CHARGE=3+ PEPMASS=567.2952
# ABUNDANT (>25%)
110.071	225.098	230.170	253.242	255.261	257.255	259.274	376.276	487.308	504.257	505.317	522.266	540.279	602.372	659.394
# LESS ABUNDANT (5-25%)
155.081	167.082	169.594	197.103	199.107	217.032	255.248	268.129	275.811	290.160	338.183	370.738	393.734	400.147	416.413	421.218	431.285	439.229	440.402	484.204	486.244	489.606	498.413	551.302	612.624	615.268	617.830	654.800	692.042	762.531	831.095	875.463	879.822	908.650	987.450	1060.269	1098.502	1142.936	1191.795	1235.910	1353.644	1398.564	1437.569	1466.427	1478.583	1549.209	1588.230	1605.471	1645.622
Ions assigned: y1 at 376.28; y2 at 505.32; y3 at 602.37; y4 at 659.39; y6 at 875.46; b2 at 225.10; b3 at 338.18; b3++ at 169.59; b4 at 439.23; b5 at 540.28; b11 at 1098.50; y2-H2O at 487.31; b4-H2O at 421.22; b5-H2O at 522.27; a2 at 197.10; internal GP at 155.08; internal TP at 199.11; imm. H at 110.07; whole tag at 230.17
Top hit: HSLTTPSTDTGPEK(tmt) (firm, 99%)
Mods: a TMT 6/10/11-plex tag on K14
Elemental formula: C69[13C]4H119N18[15N]O27
Precursor mass error: +0.6 ppm
Backbone bonds with an ion: 9 of 13
From protein: Uncharacterized protein (MGAL_10B032120, A0A8B6CYA5)
Taxon: Mytilus galloprovincialis

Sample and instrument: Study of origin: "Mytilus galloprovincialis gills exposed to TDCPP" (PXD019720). The sample was prepared from Mytilus galloprovincialis. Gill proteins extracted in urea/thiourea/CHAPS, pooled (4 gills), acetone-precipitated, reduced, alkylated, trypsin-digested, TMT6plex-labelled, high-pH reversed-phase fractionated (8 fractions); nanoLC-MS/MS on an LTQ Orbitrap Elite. Sample conditions: run type: fraction series; material: gills; mixed conditions: control, solvent control (acetone) and TDCPP 10 µg/L at 7 and 28 days; extract: high pH reversed-phase peptide fraction; fraction: fraction 4. The sample was digested using trypsin. The data come from LTQ Orbitrap Elite.